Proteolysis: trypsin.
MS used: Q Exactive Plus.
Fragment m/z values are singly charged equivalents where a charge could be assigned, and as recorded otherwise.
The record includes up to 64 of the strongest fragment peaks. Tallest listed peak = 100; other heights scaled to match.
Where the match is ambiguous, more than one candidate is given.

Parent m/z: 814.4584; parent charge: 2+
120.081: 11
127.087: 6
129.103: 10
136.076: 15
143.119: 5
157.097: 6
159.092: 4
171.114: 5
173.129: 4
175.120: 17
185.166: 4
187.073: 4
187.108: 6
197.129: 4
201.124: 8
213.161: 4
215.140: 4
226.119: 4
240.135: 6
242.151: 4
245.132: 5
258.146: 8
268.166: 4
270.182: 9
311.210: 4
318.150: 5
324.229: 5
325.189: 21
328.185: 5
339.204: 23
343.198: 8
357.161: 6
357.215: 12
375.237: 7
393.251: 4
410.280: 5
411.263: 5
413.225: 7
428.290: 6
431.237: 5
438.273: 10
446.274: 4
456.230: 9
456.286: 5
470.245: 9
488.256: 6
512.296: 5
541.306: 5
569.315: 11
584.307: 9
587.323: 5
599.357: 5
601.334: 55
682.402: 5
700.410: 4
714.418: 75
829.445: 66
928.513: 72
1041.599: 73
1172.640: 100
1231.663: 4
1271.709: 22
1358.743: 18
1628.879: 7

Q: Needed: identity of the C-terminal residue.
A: Arginine, written R.

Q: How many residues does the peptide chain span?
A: It has 15 residues.

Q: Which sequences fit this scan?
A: VGLSVMLVDIPETVR, secure, 99%

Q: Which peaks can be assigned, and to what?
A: 1172.640 is y10, 714.418 is y6, 1041.599 is y9, 928.513 is y8, 829.445 is y7, 601.334 is y5, 339.204 is b4-18, 1271.709 is y11, 1358.743 is y12, 175.120 is y1, 357.215 is b4, 569.315 is b6-18, 129.103 is a2, 438.273 is b5-18, 584.307 is y5-17, 270.182 is b3, 201.124 is internal LS, 258.146 is internal GLS, 375.237 is y3, 240.135 is internal GLS-18, 187.108 is internal SV, 157.097 is b2, 428.290 is a5, 171.114 is internal GL, 587.323 is b6, 143.119 is internal GL-28, 456.286 is b5, 318.150 is internal SVM, 512.296 is y9-18^2, 431.237 is internal LSVM, 682.402 is b7-18, 245.132 is internal ML, 185.166 is internal LV-28, 700.410 is b7, 173.129 is internal LS-28, 213.161 is internal LV